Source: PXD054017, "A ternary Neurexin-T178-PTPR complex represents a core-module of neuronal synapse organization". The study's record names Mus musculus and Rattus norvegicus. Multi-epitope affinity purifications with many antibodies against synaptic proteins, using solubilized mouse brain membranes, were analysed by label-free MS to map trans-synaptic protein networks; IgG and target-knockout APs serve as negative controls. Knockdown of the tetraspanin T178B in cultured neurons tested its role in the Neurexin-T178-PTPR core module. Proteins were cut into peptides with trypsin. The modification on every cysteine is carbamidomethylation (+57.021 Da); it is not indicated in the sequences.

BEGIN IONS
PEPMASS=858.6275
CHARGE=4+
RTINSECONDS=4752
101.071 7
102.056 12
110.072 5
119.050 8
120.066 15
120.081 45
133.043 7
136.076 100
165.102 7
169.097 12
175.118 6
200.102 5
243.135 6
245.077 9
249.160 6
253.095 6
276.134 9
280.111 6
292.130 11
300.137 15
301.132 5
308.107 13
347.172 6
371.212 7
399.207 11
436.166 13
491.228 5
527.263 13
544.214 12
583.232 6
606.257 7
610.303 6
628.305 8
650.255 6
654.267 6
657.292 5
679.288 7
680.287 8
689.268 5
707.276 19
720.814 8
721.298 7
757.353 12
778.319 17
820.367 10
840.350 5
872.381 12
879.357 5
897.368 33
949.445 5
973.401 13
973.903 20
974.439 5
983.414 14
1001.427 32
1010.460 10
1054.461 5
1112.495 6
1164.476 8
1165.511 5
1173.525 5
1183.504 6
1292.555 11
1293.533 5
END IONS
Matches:
1. PAMVQTEDEYQFCFQAALEYLGSFDHYAT (prob. 0.99)
Modifications: only the fixed ones
Chemical formula: C155H215N35O50S2
Observed mass: 3430.481 Da
Residues whose order the peaks leave open: P1-A2, F12-E19, S23-F24, H26-A28
Explained peaks: 101.071: immonium Q, 102.056: y1-H2O, 110.072: immonium H, 120.066: y1, 120.081: immonium F, 133.043: immonium C(cam), 136.076: immonium Y, 169.097: b2, 200.102: internal-QA, 243.135: internal-LE, 245.077: internal-ED, 253.095: internal-DH, 276.134: internal-QF, 280.111: internal-FC-CO, 292.130: internal-YQ, 300.137: b3, 301.132: internal-HY, 308.107: internal-FC, 347.172: internal-FQA, 371.212: a4, 399.207: b4, 436.166: internal-QFC, 491.228: y4, 527.263: b5, 583.232: internal-QFCF, 606.257: y5, 610.303: b6-H2O, 628.305: b6, 757.353: b7, 840.350: y7, 872.381: b8, 879.357: y8-H2O, 897.368: y8, 983.414: b9-H2O, 1001.427: b9, 1010.460: y9, 1164.476: b10, 1173.525: y10, 1292.555: b11